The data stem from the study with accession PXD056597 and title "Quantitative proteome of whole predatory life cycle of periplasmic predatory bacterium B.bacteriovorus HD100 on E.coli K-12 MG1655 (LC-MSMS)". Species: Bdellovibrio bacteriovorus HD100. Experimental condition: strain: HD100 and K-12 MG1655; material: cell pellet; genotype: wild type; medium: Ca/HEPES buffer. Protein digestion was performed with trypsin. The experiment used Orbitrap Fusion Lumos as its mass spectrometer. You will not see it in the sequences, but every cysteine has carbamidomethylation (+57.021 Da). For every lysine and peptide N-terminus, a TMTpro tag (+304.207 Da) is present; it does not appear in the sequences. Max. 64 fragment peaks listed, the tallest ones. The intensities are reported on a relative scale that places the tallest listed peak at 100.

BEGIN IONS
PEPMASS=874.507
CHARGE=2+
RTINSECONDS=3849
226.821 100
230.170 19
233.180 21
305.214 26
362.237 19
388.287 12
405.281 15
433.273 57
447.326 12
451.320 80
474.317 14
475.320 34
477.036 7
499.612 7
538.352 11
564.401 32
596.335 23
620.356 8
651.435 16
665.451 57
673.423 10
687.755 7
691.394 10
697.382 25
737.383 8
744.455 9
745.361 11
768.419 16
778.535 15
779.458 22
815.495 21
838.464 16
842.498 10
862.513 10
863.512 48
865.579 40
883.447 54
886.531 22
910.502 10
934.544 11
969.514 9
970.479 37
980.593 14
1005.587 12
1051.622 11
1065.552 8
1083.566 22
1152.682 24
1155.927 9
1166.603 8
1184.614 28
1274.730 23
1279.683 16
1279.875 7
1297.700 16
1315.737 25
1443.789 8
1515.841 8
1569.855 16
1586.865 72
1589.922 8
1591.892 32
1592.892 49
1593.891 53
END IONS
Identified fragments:
  451.320 y1
  564.401 y2
  665.451 y3
  778.535 y4
  980.593 y6
  1051.622 y7
  1152.682 y8
  1315.737 y9
  433.273 b1
  596.335 b2
  697.382 b3
  768.419 b4
  883.447 b5
  970.479 b6
  1083.566 b7
  1184.614 b8
  1297.700 b9
  1065.552 b7-18
  1166.603 b8-18
  1279.683 b9-18
  405.281 a1
  305.214 whole tag
First choice: QYTADSLTLK
Match probability: 99%
Chemical formula: C66[13C]14H132N14[15N]4O24; Share of listed intensity explained: 42%; From protein: DNA-directed RNA polymerase subunit alpha (rpoA, Q6MJ36); Residues: 98-107; Species: Bdellovibrio bacteriovorus; Precursor neutral mass: 1746.999 Da
Probably co-isolated: GLPTAAAPDLSK, charge 2, m/z 875.03; its peaks: b2 475.320, y2 538.352, y3 651.435, b4 673.423, b5 744.455, b6 815.495, y5 863.512, b7 886.531, y7 1005.587, y10 1274.730